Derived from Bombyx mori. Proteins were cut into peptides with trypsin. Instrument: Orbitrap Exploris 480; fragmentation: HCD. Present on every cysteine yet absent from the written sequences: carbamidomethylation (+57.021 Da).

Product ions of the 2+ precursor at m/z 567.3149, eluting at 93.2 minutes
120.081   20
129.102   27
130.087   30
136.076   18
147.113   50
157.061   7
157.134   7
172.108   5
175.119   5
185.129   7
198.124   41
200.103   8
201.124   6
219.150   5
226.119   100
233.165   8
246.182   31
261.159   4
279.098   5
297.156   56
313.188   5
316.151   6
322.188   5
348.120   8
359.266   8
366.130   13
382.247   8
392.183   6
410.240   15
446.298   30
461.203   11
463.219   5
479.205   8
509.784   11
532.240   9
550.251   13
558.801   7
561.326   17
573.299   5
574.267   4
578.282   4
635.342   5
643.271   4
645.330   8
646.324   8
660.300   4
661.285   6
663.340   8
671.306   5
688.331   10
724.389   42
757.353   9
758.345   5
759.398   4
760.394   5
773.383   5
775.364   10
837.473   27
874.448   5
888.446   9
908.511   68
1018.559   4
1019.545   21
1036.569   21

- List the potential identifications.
  1. PQAIYDSLVK, probability 99%

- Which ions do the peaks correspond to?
  147.113 = y1 +K; 246.182 = y2 +V; 359.266 = y3 +L; 446.298 = y4 +S; 561.326 = y5 +D; 724.389 = y6 +Y; 837.473 = y7 +I; 908.511 = y8 +A; 1036.569 = y9 +Q; 226.119 = b2 +PQ; 297.156 = b3 +A; 410.240 = b4 +I; 573.299 = b5 +Y; 688.331 = b6 +D; 775.364 = b7 +S; 888.446 = b8 +L; 129.102 = y1-H2O; 130.087 = y1-NH3; 1018.559 = y9-H2O; 1019.545 = y9-NH3; 509.784 = y9-H2O^2; 671.306 = b6-NH3; 757.353 = b7-H2O; 198.124 = a2; 382.247 = a4; 558.801 = prec-NH3^2; 157.134 = int. AI-CO; 172.108 = int. QA-CO; 185.129 = int. AI; 200.103 = int. QA; 201.124 = int. SL; 279.098 = int. YD; 313.188 = int. QAI; 316.151 = int. DSL; 348.120 = int. YDS-H2O; 366.130 = int. YDS; 392.183 = int. IYD; 463.219 = int. AIYD; 136.076 = imm Y

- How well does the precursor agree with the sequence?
  m/z calculated: 567.3137. Resulting error: +2.1 ppm.

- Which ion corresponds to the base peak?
  Assignment for m/z 226.119: b2, i.e. the first 2 residues (PQ), charge 1+.